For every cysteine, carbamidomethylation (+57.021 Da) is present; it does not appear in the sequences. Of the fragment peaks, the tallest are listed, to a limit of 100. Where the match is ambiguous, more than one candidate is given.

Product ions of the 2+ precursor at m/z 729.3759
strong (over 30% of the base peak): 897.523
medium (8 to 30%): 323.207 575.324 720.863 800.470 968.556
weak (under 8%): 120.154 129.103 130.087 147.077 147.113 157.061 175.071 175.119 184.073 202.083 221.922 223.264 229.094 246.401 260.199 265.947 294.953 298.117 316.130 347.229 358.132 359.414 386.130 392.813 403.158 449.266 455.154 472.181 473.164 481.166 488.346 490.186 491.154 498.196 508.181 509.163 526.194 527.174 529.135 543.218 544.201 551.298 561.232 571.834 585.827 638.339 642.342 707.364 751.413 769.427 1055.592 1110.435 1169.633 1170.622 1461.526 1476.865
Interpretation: SSNNSAPPKPMSLK
Est. probability: 99%
PTMs: none
Formula: C61H104N18O21S
Calculated monoisotopic mass: 1456.7344 Da
Precursor error: +1.9 ppm
Matched intensity: 77%
Bonds covered: 10 of 13
Organism: Homo sapiens
Observed mass: 1456.737 Da
Stretches of unproven order: P8-K9, P10-M11
Identified fragments:
* 147.113 = y1
* 260.199 = y2
* 347.229 = y3
* 575.324 = y5
* 800.470 = y7
* 897.523 = y8
* 449.266 = y8++
* 968.556 = y9
* 1055.592 = y10
* 1169.633 = y11
* 642.342 = y12++
* 175.071 = b2
* 403.158 = b4
* 490.186 = b5
* 561.232 = b6
* 129.103 = y1-H2O
* 130.087 = y1-NH3
* 157.061 = b2-H2O
* 386.130 = b4-NH3
* 472.181 = b5-H2O
* 473.164 = b5-NH3
* 543.218 = b6-H2O
* 544.201 = b6-NH3
* 147.077 = a2
* 720.863 = precursor-NH3++
* 184.073 = internal SN-H2O
* 202.083 = internal SN
* 229.094 = internal NN
* 323.207 = internal PPK
* 551.298 = internal PPKPM

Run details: Biological source: Homo sapiens. Frag. method: HCD.